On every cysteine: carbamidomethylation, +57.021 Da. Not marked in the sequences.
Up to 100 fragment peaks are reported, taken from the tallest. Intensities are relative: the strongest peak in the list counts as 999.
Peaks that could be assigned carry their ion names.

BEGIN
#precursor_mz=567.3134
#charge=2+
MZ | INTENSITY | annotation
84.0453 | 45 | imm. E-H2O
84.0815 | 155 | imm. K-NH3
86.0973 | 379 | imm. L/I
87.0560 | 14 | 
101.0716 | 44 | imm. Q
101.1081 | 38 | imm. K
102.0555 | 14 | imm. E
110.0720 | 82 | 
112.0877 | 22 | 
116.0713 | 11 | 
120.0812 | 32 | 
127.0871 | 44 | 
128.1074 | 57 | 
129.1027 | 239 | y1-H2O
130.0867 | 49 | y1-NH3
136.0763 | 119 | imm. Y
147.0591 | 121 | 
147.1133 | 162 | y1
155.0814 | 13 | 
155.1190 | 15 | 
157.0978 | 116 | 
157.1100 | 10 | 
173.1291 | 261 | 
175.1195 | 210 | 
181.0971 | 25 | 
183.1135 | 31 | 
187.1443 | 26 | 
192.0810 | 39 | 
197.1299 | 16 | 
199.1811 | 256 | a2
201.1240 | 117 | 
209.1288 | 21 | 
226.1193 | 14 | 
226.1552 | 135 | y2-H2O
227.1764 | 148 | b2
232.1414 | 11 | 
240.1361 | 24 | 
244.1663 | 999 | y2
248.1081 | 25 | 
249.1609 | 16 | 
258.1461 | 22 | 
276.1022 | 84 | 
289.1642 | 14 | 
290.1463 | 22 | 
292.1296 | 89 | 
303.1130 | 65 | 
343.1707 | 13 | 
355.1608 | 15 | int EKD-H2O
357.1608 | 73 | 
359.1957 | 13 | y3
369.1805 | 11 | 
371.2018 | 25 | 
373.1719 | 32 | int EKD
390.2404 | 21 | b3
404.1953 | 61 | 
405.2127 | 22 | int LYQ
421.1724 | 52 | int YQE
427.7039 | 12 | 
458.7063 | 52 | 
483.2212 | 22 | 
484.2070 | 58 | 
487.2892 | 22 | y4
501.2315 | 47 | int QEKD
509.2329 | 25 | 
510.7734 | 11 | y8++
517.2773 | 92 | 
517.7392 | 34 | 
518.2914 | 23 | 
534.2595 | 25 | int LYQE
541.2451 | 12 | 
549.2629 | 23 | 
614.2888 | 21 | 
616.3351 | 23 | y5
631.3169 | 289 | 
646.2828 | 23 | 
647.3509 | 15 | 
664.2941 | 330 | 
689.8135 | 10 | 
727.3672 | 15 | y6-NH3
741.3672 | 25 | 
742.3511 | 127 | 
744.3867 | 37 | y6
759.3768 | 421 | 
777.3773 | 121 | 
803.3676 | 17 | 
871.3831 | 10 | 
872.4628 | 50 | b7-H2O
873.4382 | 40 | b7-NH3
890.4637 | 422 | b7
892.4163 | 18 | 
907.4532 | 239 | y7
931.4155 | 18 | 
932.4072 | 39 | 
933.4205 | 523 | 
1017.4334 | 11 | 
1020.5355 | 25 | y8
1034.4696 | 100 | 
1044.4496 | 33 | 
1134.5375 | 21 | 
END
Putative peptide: ILYQEKDPK
Probability: 99%
PTMs: none | Elemental formula: C52H84N12O16 | Precursor mass error: -0.5 ppm | Matched intensity: 47% | Bonds covered: 8 of 8 | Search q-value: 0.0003 | Protein match: Protein FdhE homolog (fdhE, A0A377LQ54) | Position in protein: 264-272 | Taxon: Enterobacter cloacae | Stretches of unproven order: none

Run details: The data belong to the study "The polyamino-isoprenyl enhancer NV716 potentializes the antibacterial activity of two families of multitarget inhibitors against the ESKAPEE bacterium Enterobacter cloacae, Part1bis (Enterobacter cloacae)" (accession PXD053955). In terms of species, the sample is from Enterobacter cloacae. Recorded for this sample: strain: ATCC 23355; material: cell lysate; extract: streptavidin enrichment of click-labelled proteins. The protein sample was treated with trypsin for digestion. The instrument used was Q Exactive Plus. Fragment peaks have been charge-reduced to 1+ wherever their charge could be determined.